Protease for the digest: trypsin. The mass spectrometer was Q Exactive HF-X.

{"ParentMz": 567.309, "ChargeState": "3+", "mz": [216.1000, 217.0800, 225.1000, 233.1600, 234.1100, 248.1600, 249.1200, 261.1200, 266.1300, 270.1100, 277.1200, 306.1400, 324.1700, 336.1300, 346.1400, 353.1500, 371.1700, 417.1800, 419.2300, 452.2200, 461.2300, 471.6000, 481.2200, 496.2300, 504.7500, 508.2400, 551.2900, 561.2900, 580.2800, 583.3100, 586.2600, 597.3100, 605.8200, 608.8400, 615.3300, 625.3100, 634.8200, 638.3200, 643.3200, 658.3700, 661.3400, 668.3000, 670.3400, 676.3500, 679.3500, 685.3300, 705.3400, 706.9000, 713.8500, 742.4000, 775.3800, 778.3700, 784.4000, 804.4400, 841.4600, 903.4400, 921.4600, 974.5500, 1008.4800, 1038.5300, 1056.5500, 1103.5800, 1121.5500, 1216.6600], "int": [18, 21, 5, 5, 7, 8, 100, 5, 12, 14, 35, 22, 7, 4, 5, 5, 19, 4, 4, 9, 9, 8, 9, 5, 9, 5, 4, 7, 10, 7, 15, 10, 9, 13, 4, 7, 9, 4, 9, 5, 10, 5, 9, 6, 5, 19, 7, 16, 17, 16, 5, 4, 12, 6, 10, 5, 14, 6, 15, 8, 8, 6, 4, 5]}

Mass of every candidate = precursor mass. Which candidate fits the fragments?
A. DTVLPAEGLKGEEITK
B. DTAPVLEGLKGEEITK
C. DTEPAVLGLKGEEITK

Option B. Matched b and y ion counts: 8 for A, 12 for B and 7 for C.

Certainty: very strong
Interpreted peaks: 217.08 = b2, 248.16 = y2, 270.11 = b3-H2O, 471.60 = y13 3+, 597.31 = b12-NH3 2+, 605.82 = b12 2+, 608.84 = y11 2+, 658.37 = y12 2+, 661.34 = b13-H2O 2+, 670.34 = b13 2+, 676.35 = y6, 706.90 = y13 2+, 804.44 = y7, 974.55 = y9, 1103.58 = y10, 1216.66 = y11